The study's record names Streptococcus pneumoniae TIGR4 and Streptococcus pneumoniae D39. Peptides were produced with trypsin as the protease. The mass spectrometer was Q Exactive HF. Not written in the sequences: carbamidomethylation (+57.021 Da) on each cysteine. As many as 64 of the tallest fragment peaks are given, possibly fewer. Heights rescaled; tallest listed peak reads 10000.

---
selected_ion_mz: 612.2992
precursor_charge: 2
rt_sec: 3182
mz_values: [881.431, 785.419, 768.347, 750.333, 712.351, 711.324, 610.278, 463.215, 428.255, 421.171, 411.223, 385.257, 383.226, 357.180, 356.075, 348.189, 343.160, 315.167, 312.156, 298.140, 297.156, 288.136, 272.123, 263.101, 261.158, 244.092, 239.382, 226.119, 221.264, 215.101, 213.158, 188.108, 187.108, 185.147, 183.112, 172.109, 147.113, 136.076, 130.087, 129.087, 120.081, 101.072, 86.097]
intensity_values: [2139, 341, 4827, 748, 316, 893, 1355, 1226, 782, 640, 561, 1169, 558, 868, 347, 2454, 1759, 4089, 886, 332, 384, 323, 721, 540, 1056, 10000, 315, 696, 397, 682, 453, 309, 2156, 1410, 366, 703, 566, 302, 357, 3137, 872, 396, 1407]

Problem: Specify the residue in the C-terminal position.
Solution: K = lysine.

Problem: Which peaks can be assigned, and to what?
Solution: {"y1+ +K": 147.11, "y2+ +N": 261.16, "y3+ +S": 348.19, "y4+ +D": 463.22, "y5+ +F": 610.28, "y6+ +T": 711.32, "y7+ +G": 768.35, "y8+ +L": 881.43, "b3+ +AGD": 244.09, "b4+ +V": 343.16, "y1-NH3+": 130.09, "y7-H2O+": 750.33, "a2+": 101.07, "a4+": 315.17, "internal-DV-CO": 187.11, "internal-VL": 213.16, "internal-DV": 215.10, "internal-FD": 263.10, "internal-GDV": 272.12, "internal-GTFD": 421.17, "imm L/I": 86.10, "imm F": 120.08}

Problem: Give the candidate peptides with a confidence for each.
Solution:
- AGDVLGTFDSNK (prob. 99%)

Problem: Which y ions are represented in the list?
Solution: y1, y2, y3, y4, y5, y6, y7 and y8.

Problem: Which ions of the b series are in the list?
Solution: b3 and b4.

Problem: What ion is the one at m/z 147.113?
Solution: The peak at m/z 147.113 belongs to y1+, i.e. the last residue (K), charge 1+.

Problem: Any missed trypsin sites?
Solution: Count: 0.